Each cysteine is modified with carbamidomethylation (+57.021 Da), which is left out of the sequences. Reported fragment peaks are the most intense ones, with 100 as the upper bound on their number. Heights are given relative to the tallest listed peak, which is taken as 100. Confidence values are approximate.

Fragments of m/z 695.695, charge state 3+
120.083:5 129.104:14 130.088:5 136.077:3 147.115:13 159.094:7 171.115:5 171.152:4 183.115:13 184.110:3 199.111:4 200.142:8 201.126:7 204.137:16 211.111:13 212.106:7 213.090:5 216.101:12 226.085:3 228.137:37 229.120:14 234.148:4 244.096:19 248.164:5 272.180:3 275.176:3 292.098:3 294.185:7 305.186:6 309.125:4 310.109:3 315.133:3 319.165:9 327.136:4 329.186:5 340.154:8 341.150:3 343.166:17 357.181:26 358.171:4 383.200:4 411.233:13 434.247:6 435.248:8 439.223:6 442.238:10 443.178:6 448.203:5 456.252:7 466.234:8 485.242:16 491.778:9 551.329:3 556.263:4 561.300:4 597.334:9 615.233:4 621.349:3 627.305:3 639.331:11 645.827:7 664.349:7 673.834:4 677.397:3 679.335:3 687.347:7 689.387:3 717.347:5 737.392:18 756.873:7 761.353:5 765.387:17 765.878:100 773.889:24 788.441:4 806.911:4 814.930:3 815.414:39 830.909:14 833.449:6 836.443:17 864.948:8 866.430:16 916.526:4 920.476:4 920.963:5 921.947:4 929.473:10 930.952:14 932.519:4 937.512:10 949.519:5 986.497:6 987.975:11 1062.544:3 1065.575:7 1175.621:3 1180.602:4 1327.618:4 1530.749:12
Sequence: INEVVPSDEADKNILEN[Deamidated]GK
Confidence in the match: confident, 99%
Not ruled out: none
Explained intensity: 44% | Cleavages seen: 12 of 18 | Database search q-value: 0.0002
Fragment assignments:
- y14++, 765.878
- y15++, 815.414
- b2, 228.137
- b3, 357.181
- int. NEV, 343.166
- y2, 204.137
- y1-H2O, 129.104
- y1, 147.115
- b2-NH3, 211.111
- y14, 1530.749
- y17++, 929.473
- int. NEVV, 442.238
- y3, 319.165
- a2, 200.142
- y16++, 864.948
- b3-NH3, 340.154
- y14-H2O++, 756.873
- b4, 456.252
- y18++, 986.497
- b4-NH3, 439.223
- y1-NH3, 130.088
- y13++, 717.347
- a3, 329.186
- y17-NH3++, 920.963
- int. PSDEAD, 615.233
- y8, 916.526
- y5, 561.300
- y12++, 673.834

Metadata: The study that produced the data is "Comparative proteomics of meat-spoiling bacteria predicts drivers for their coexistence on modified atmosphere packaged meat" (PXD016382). Experimental condition: material: bacterial cells; medium: meat simulation medium; time: exponential growth phase. Digestion of the proteins employed trypsin. Fragment spectra were generated by HCD and measured on Q Exactive HF-X.